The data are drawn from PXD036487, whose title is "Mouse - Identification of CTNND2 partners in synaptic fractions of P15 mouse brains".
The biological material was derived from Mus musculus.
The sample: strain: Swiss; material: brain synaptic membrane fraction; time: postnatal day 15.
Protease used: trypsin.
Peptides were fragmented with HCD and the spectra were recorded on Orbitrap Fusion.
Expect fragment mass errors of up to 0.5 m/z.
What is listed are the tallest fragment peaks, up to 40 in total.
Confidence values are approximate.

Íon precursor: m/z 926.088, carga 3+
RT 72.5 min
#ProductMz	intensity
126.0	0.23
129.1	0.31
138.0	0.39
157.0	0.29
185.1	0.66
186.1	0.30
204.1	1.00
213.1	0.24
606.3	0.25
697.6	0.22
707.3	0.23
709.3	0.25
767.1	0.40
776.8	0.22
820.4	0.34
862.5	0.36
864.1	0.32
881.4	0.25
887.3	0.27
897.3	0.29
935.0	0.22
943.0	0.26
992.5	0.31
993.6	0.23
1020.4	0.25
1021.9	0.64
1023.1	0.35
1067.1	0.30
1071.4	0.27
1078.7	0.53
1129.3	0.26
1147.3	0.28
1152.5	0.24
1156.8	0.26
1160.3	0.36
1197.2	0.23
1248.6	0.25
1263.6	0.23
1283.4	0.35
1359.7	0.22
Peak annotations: 204.1: y2 +GK; 606.3: y6; 709.3: y7 +C; 992.5: y10 +GLL; 185.1: b2 +LA; 129.1: y1-H2O; 157.0: a2; 993.6: y10+i
Rank 1: LAAETSQGQHMGTDELDGLLCGETN(+0.98)GK 0.90
Modifications: deamidation on N25
Elemental formula: C112H182N32O46S2
Monoisotopic mass: 2775.2327 Da
Matched intensity: 26%
Cleavages seen: 5 of 26
Source protein: Catenin delta-2 (Ctnnd2, O35927)
Taxon: Mus musculus
Measured neutral mass: 2775.242 Da